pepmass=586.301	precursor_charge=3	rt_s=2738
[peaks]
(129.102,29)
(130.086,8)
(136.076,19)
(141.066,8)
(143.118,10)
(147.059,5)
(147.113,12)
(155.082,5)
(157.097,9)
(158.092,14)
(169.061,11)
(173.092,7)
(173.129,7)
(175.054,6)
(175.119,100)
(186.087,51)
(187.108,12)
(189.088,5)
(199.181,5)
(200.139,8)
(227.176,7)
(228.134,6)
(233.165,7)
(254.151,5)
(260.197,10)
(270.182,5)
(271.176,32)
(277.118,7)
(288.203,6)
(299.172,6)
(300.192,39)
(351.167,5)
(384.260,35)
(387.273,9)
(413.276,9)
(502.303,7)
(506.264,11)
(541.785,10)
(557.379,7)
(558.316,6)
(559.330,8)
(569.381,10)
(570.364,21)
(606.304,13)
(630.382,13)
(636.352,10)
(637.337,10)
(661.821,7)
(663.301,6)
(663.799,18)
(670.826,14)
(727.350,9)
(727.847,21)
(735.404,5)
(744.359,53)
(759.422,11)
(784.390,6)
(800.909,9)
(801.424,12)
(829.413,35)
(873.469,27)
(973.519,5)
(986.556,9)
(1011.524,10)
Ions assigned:
m/z 175.119: y1
m/z 744.359: y12^2+
m/z 829.413: y14^2+
m/z 271.176: y2-NH3
m/z 129.102: a2
m/z 670.826: y11^2+
m/z 158.092: y1-NH3
m/z 606.304: y10^2+
m/z 506.264: y8^2+
m/z 541.785: y9^2+
m/z 1011.524: y8
m/z 157.097: b2
m/z 387.273: y3
m/z 800.909: y13^2+
m/z 661.821: y11-H2O^2+
m/z 277.118: internal-FE
m/z 502.303: y4
m/z 288.203: y2
m/z 270.182: b3
Proposed sequence: VGIFEEAHDKEDVIR
Estimated probability: 0.99
Modified residues: none
Molecular formula: C77H121N21O26
Neutral mass: 1755.881 Da
Probably mixed in: ANINEAEAVIK/2 at m/z 586.32, with y1 147.113, b2 186.087, y2 260.197, b3 299.172, y6 630.382, y7 759.422, y8 873.469, y9 986.556

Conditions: Proteolysis was carried out with trypsin. The instrument was Q Exactive HF-X, and the fragmentation method was HCD.